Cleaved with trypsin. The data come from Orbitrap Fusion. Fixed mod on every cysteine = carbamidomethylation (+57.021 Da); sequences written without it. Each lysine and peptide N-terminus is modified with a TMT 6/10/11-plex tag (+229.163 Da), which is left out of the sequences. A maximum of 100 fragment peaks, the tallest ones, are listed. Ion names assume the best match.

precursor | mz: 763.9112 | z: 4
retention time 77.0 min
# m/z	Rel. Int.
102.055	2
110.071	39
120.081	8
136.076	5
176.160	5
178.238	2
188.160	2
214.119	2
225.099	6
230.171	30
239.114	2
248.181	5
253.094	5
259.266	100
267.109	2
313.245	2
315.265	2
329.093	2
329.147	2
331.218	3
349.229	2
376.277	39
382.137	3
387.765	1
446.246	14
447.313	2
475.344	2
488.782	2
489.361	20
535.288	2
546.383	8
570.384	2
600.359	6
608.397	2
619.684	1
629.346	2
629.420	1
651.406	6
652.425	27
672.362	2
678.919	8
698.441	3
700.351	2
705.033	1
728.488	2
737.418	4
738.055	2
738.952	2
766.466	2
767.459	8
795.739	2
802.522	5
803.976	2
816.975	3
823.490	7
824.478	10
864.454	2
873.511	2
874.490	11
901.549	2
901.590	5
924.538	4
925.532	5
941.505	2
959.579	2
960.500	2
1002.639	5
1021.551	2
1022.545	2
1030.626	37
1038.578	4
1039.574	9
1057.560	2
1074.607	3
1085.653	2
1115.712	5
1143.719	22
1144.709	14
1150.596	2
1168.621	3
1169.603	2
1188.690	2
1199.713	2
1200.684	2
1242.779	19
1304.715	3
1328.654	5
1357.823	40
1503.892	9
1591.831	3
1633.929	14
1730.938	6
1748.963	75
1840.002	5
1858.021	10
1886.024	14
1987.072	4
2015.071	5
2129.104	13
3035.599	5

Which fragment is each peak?
376.277: y1, 489.361: y2, 652.425: y3, 766.466: y4, 823.490: y5, 924.538: y6, 1039.574: y7, 331.218: b1, 802.522: b3, 901.590: b4, 1030.626: b5, 1143.719: b6, 1242.779: b7, 678.919: b8(2+), 1503.892: b9, 816.975: b10(2+), 874.490: b11(2+), 2129.104: b14, 1021.551: y7-18, 1022.545: y7-17, 1150.596: y8-18, 1730.938: b11-17, 1002.639: a5, 382.137: int EDH, 102.055: immonium E, 110.071: immonium H, 120.081: immonium F, 136.076: immonium Y, 230.171: intact tag

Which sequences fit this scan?
TNKVEIVNFEDHEN[Deamidated]TGNYLK [probable]; or TNKVEIVNFEDHENTGN[Deamidated]YLK [outside chance]
Too few site-determining ions to place the modification firmly.